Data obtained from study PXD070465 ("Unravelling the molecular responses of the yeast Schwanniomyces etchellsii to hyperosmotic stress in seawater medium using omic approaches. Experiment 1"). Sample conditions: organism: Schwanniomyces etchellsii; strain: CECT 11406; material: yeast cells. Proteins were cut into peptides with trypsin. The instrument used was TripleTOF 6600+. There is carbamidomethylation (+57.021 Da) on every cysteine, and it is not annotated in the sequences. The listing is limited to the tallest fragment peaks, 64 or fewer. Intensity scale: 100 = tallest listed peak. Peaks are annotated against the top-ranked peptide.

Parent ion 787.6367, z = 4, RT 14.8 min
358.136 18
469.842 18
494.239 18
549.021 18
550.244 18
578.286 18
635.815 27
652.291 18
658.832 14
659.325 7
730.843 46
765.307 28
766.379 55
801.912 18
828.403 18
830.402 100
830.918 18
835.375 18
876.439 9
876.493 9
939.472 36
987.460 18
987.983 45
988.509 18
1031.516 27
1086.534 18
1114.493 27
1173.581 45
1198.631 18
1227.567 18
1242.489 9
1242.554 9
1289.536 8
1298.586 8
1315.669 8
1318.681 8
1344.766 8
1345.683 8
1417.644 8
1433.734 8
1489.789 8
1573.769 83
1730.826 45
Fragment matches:
y16++: 766.38
y18++: 830.40
y19: 1730.83
y20++: 939.47
y21++: 987.98
y22++: 1031.52
b9: 987.46
b9++: 494.24
b10: 1086.53
b11: 1173.58
b12++: 635.82
b11-H2O++: 578.29
Plausible peptides:
1. VETHNHPTAVSPFAGAATGSGGEIRDEGAVGR: weak, 60%
Measured neutral mass: 3146.518 Da